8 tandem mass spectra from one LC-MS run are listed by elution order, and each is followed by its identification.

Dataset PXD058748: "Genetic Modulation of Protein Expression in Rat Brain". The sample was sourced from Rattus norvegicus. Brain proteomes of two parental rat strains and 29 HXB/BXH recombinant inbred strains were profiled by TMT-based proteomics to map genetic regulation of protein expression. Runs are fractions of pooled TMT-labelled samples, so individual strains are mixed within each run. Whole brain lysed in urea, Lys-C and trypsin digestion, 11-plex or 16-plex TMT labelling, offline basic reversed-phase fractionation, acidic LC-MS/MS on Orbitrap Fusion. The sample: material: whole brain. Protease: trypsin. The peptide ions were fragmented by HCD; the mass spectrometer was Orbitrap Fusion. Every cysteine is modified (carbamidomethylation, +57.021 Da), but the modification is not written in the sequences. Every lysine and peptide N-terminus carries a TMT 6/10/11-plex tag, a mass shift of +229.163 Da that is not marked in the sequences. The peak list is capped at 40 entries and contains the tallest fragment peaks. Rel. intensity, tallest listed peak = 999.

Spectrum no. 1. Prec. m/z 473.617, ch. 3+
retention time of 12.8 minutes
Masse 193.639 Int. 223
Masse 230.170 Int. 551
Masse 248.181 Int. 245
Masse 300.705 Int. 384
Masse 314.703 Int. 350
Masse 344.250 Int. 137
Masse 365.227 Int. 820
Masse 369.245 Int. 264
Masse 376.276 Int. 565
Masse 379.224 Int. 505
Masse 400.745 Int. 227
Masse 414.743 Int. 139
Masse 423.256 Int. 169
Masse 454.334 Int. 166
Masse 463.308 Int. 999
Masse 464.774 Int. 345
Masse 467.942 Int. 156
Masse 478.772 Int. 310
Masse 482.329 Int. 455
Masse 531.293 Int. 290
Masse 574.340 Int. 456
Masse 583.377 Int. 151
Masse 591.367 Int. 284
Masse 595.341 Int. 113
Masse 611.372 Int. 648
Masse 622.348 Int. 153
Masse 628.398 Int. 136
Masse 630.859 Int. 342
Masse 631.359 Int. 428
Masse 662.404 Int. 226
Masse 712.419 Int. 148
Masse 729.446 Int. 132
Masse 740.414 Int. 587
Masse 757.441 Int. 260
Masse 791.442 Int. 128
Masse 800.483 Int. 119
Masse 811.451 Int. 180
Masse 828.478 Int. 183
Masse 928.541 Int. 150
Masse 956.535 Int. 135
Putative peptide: RLEEAQSK, 99%
Explained intensity: 64%; Source protein: 1-phosphatidylinositol 4,5-bisphosphate phosphodiesterase beta-1 (Plcb1, P10687); Location: 1112-1119
Matched peaks:
b1++ 193.64
cleaved tag 230.17
b3++ 314.70
y1 376.28
b4++ 379.22
b5++ 414.74
y2 463.31
precursor-NH3+++ 467.94
b6++ 478.77
b2-NH3 482.33
y3-NH3 574.34
y3 591.37
b3-NH3 611.37
b3 628.40
y4 662.40
a4 729.45
b4-NH3 740.41
b4 757.44
y5 791.44
a5 800.48
b5-NH3 811.45
b5 828.48
a6 928.54
b6 956.54

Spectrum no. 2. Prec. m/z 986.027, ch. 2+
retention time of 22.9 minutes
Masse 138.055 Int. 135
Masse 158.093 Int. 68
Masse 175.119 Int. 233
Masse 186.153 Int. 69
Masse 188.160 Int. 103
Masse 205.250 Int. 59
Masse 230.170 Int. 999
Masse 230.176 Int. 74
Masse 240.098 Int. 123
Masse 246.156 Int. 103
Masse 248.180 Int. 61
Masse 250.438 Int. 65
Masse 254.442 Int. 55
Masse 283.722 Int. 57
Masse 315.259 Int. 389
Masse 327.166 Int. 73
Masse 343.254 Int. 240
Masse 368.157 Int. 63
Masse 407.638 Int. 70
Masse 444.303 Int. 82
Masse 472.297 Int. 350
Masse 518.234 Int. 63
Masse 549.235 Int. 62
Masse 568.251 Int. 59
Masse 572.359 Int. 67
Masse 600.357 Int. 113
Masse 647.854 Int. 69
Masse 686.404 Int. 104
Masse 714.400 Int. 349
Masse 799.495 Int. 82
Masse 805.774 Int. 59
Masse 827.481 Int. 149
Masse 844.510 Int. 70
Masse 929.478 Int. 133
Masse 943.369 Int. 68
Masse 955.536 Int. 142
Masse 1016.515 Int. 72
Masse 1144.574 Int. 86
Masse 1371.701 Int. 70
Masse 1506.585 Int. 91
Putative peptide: IEQNLQSPTQQQTAR, 99%
Explained intensity: 71%; Source protein: Serine/threonine-protein kinase (Ulk1, D3ZMG0); Location: 444-458
Matched peaks:
y1-NH3 158.09
y1 175.12
cleaved tag 230.17
y2 246.16
a1 315.26
internal PTQ 327.17
b1 343.25
a2 444.30
b2 472.30
a3 572.36
b3 600.36
a4 686.40
b4 714.40
b5 827.48
y8 929.48
b6 955.54
y9 1016.52
y10 1144.57
y12 1371.70

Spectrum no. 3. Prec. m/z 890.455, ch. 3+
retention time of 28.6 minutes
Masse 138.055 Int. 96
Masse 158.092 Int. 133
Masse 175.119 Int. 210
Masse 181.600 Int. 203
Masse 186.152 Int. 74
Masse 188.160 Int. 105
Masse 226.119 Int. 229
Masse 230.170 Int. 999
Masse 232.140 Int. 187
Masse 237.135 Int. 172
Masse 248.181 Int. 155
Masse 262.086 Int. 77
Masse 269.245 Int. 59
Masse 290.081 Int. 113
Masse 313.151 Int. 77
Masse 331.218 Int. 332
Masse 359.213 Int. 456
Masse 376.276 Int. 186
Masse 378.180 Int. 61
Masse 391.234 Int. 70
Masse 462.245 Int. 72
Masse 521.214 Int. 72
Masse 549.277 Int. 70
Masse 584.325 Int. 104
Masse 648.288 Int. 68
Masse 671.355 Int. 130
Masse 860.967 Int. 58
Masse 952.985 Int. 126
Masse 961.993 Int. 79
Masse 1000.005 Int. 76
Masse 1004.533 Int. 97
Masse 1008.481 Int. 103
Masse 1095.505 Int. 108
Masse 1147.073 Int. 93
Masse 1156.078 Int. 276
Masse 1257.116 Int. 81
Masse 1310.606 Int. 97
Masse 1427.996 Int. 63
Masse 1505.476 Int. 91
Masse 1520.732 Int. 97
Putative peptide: EPQSPRPQPLSQSSSSLLCEGR, 99%
Explained intensity: 72%; Source protein: G protein regulated inducer of neurite outgrowth 2 (Gprin2, D3ZH78); Location: 12-33
Matched peaks:
y1-NH3 158.09
y1 175.12
internal PQ 226.12
cleaved tag 230.17
y2 232.14
internal CE-CO 262.09
internal CE 290.08
internal PQS 313.15
a1 331.22
b1 359.21
y4 521.21
b3 584.33
b4 671.36
b16-H2O++ 952.99
b16++ 961.99
y18++ 1000.01
b7-NH3 1004.53
y9 1008.48
y10 1095.51
y21-H2O++ 1147.07
y21++ 1156.08
y12 1310.61
y14 1520.73

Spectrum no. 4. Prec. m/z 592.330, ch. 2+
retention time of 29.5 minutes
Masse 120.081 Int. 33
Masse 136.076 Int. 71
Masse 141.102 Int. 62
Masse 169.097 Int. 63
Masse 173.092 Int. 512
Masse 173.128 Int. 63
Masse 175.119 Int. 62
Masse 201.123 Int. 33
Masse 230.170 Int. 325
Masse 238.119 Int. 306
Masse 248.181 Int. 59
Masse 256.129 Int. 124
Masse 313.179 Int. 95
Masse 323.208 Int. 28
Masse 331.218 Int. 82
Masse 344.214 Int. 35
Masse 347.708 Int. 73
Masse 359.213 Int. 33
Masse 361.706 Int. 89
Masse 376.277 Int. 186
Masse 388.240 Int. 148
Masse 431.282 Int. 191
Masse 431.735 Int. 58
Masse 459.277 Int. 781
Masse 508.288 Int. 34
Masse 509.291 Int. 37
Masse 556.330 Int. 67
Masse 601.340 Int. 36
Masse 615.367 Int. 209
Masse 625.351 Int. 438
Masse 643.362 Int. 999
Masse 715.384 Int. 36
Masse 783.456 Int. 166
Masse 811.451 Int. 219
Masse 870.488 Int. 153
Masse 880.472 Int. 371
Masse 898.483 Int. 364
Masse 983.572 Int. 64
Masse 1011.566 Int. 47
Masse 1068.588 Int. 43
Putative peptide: TGAPSPASLGP, 99%
Explained intensity: 86%
Matched peaks:
internal AP-CO 141.10
internal AP 169.10
y2 173.09
internal SL-CO 173.13
internal SL 201.12
cleaved tag 230.17
internal APS-H2O 238.12
internal APS 256.13
b1 331.22
b2 388.24
a3 431.28
b3 459.28
b4 556.33
a5 615.37
b5-H2O 625.35
b5 643.36
a7 783.46
b7 811.45
a8 870.49
b8-H2O 880.47
b8 898.48
a9 983.57
b9 1011.57
b10 1068.59

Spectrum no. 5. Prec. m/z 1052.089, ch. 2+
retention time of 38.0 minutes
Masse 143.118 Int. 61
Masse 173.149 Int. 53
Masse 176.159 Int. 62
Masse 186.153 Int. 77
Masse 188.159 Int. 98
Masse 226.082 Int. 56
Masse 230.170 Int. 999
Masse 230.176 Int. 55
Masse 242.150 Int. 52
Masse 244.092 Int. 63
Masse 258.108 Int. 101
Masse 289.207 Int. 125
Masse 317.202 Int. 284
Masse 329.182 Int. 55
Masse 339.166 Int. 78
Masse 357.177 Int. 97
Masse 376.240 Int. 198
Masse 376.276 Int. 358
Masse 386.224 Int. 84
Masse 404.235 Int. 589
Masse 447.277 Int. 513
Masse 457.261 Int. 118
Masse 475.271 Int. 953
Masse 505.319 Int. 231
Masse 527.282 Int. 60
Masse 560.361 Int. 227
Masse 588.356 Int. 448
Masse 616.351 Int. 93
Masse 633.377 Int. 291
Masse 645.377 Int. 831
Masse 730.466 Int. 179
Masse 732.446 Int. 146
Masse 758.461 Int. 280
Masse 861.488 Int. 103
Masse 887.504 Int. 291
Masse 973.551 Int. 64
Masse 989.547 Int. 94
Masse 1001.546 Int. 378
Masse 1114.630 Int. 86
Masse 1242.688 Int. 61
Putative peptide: SSAIGIENIQEVQEK, 99%
Explained intensity: 95%; Source protein: Rap1 GTPase-activating protein (Rap1gap, A0A8I5ZN32); Location: 588-602
Matched peaks:
internal EN-H2O 226.08
cleaved tag 230.17
internal IQ 242.15
internal EN 244.09
internal QE 258.11
a1 289.21
b1 317.20
internal SAIG 329.18
internal IEN-H2O 339.17
internal IEN 357.18
a2 376.24
y1 376.28
b2-H2O 386.22
b2 404.24
a3 447.28
b3-H2O 457.26
b3 475.27
y2 505.32
a4 560.36
b4 588.36
y3-NH3 616.35
y3 633.38
b5 645.38
a6 730.47
y4 732.45
b6 758.46
y5 861.49
b7 887.50
a8 973.55
y6 989.55
b8 1001.55
b9 1114.63
b10 1242.69

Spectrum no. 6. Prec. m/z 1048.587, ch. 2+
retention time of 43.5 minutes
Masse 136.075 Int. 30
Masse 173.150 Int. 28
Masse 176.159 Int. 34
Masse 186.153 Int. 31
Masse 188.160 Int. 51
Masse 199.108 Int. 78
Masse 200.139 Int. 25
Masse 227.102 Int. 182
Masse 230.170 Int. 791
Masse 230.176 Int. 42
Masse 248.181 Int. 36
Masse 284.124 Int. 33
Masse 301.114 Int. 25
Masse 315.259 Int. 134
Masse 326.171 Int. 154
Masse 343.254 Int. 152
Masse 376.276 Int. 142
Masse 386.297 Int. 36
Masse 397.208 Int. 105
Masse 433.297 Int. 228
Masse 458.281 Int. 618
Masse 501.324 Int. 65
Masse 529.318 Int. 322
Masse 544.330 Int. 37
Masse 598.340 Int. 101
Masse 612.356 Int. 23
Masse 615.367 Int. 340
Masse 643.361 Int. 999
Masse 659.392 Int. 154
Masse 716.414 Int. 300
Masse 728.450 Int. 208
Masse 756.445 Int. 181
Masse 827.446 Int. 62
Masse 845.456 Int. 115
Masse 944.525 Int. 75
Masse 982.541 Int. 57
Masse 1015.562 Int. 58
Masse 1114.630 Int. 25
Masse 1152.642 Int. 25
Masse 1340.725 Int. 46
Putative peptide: LDANIPEVAVEGPEGK, 99%
Explained intensity: 93%; Source protein: AHNAK nucleoprotein (Ahnak, A0ABK0LFP9); Location: 2172-2187
Matched peaks:
internal PE-CO 199.11
internal PE 227.10
cleaved tag 230.17
internal EGP 284.12
internal DAN 301.11
a1 315.26
internal PEV 326.17
b1 343.25
y1 376.28
internal PEVA 397.21
y2 433.30
b2 458.28
a3 501.32
b3 529.32
y3-H2O 544.33
a4 615.37
b4 643.36
y4 659.39
y5 716.41
a5 728.45
b5 756.45
y6-H2O 827.45
y6 845.46
y7 944.53
b7 982.54
y8 1015.56
y9 1114.63
b9 1152.64
y11 1340.73

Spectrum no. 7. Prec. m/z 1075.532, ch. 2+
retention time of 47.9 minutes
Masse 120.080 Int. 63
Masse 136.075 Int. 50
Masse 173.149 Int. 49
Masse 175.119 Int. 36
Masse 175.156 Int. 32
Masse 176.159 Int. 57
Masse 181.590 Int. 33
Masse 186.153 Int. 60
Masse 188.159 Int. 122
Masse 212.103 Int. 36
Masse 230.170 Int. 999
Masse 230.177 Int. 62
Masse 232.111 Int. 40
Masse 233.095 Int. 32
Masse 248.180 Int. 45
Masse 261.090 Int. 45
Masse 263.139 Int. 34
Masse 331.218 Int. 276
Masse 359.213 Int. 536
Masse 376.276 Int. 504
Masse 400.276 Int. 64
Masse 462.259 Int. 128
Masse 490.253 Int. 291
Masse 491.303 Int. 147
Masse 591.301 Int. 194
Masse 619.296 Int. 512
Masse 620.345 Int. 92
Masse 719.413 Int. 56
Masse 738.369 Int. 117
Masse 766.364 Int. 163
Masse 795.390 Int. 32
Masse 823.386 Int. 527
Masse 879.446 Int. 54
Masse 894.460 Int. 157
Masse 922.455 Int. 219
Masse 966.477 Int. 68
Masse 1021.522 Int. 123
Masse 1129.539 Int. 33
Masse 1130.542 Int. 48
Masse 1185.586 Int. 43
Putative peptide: EMEFGVVYSCVEDK, 99%
Explained intensity: 88%; Source protein: Inositol monophosphatase 1 (Impa1, P97697); Location: 116-129
Matched peaks:
F immonium 120.08
Y immonium 136.08
cleaved tag 230.17
internal ME-CO 233.10
internal ME 261.09
internal VY 263.14
a1 331.22
b1 359.21
y1 376.28
a2 462.26
b2 490.25
y2 491.30
a3 591.30
b3 619.30
y3 620.35
y4 719.41
a4 738.37
b4 766.36
a5 795.39
b5 823.39
y5 879.45
a6 894.46
b6 922.46
y6 966.48
b7 1021.52
y7 1129.54

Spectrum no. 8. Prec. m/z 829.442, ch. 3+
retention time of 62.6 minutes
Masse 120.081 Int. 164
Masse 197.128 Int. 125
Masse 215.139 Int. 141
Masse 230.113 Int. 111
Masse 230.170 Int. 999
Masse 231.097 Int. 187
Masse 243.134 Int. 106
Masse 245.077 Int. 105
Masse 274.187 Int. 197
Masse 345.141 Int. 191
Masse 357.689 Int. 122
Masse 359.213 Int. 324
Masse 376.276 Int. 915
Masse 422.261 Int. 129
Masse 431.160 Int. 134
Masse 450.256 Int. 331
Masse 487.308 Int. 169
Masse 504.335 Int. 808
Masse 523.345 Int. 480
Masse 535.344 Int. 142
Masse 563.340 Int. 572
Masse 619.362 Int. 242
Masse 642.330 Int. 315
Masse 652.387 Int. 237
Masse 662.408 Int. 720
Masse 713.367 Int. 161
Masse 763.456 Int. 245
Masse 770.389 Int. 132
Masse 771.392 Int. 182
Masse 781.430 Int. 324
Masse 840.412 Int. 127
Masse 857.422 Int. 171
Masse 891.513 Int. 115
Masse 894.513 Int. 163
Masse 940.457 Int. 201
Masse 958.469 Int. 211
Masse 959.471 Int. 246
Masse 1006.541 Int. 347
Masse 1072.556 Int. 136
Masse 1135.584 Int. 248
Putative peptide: GYLVTQDELDQTLEEFK, 99%
Explained intensity: 63%
Matched peaks:
F immonium 120.08
internal TL-H2O 197.13
internal TL 215.14
internal TQ 230.11
cleaved tag 230.17
internal EL 243.13
internal DE 245.08
internal TQD 345.14
y1 376.28
a2 422.26
b2 450.26
y2 523.35
a3 535.34
b3 563.34
y3 652.39
b4 662.41
b5 763.46
y4 781.43
b6 891.51
y5 894.51
b7 1006.54
b8 1135.58